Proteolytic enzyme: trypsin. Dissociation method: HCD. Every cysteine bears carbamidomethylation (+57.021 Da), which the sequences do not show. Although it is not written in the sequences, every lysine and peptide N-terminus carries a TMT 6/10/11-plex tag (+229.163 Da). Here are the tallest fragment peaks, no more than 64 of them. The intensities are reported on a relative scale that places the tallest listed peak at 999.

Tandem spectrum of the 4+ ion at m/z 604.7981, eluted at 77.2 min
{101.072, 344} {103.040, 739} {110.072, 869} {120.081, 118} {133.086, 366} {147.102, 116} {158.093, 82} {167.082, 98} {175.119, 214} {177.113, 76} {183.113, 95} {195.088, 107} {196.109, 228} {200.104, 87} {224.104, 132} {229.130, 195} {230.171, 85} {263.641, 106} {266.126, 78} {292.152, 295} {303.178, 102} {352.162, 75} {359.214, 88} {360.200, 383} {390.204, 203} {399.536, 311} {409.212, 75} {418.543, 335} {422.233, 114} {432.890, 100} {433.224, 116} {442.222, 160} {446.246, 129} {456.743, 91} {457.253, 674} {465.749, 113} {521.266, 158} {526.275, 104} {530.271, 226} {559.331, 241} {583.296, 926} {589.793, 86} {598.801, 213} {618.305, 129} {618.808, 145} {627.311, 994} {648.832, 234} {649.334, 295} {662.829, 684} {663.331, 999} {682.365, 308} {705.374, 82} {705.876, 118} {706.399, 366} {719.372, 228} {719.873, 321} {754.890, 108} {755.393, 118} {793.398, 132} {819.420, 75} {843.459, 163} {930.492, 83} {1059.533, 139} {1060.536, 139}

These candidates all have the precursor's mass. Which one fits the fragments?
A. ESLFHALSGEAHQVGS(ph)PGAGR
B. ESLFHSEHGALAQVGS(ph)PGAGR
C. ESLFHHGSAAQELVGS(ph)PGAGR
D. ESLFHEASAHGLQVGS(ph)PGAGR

The answer is B.

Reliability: 0.99
Fragment ions: b10²⁺ isotope 663.331; b9²⁺ 627.311; y7-H3PO4 583.296; H immonium 110.072; b10²⁺ 662.829; y5 457.253; y4 360.200; b4 706.399; Q immonium 101.072; b9³⁺ 418.543; b11²⁺ isotope 719.873; b8³⁺ 399.536; y8-H3PO4 682.365; y7-H3PO4²⁺ 292.152; b3 559.331; b11²⁺ 719.372; b7²⁺ 530.271; y1 175.119; b8²⁺ 598.801; y5²⁺ 229.130; b5 843.459; b10³⁺ 442.222; b7-H2O²⁺ 521.266; b9-H2O²⁺ isotope 618.808; b7 isotope 1060.536; b7 1059.533; b9-H2O²⁺ 618.305; b2 446.246; F immonium 120.081; b12²⁺ isotope 755.393; b5²⁺ 422.233; b6²⁺ 465.749; b12²⁺ 754.890; int. HG 195.088; y6-H3PO4²⁺ 263.641; y6-H3PO4 526.275; y3 303.178; b6-H2O²⁺ 456.743; b1 359.214; int. AQ 200.104; b8-H2O²⁺ 589.793; tag ion 230.171; b6 930.492; y1-NH3 158.093; int. HGA 266.126